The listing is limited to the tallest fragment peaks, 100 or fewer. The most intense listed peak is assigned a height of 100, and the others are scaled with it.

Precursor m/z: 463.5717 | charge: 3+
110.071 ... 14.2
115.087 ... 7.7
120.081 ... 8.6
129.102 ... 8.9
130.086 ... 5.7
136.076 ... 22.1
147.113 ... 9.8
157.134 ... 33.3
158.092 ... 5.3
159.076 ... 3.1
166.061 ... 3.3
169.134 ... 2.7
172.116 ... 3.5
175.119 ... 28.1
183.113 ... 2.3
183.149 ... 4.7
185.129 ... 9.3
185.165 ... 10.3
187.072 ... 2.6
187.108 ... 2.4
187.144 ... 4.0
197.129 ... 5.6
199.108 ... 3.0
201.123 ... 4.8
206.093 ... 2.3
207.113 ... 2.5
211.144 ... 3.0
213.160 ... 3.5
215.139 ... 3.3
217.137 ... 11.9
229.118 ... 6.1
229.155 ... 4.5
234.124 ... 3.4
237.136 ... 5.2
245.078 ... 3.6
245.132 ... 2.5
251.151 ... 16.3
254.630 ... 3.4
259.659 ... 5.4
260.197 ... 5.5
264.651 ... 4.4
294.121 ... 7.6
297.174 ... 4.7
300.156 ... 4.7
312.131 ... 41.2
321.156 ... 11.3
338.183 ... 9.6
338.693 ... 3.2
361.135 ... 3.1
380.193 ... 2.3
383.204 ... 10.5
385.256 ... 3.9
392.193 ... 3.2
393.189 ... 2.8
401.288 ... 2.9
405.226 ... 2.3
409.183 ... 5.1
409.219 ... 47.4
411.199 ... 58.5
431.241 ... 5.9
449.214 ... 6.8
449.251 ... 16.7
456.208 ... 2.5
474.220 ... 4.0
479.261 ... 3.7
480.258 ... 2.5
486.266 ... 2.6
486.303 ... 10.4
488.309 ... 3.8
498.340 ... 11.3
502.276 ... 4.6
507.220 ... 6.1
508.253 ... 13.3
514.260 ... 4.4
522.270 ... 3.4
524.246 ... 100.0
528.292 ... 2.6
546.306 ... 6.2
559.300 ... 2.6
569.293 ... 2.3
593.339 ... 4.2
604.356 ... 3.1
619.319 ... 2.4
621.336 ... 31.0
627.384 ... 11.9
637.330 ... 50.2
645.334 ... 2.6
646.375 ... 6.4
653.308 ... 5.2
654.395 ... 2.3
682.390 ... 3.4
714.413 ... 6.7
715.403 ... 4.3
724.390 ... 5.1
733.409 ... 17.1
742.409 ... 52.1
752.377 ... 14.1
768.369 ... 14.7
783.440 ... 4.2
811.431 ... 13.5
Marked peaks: 175.119 y1 +R; 338.183 y2 +Y; 409.219 y3 +A; 524.246 y4 +D; 637.330 y5 +I; 768.369 y6 +M; 312.131 b3 +SSH; 411.199 b4 +V; 508.253 b5 +P; 254.630 b5 2+; 621.336 b6 +L; 752.377 b7 +M; 158.092 y1-NH3; 321.156 y2-NH3; 392.193 y3-NH3; 507.220 y4-NH3; 619.319 y5-H2O; 294.121 b3-H2O; 393.189 b4-H2O; 383.204 a4; 480.258 a5; 593.339 a6; 159.076 int(DA-CO); 169.134 int(VP-CO); 183.149 int(PL-CO); 187.072 int(DA); 197.129 int(VP); 201.123 int(ID-CO); 211.144 int(PL); 217.137 int(LM-CO); 229.118 int(ID); 237.136 int(HV); 245.132 int(LM); 300.156 int(IDA); 110.071 imm(H); 136.076 imm(Y)
Ranked matches:
* SSHVPLMIDAYR (99%)
Mods: none | Chemical formula: C61H97N17O18S | Precursor mass error: +1.0 ppm | Matched intensity: 57% | Cleavages seen: 9 of 11 | Organism: Dehalobacter restrictus

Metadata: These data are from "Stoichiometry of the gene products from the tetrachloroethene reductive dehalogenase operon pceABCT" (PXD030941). Sampled organism(s): Dehalobacter restrictus. Digestion was done with trypsin. Instrument: Orbitrap Exploris 480 (fragmentation by HCD).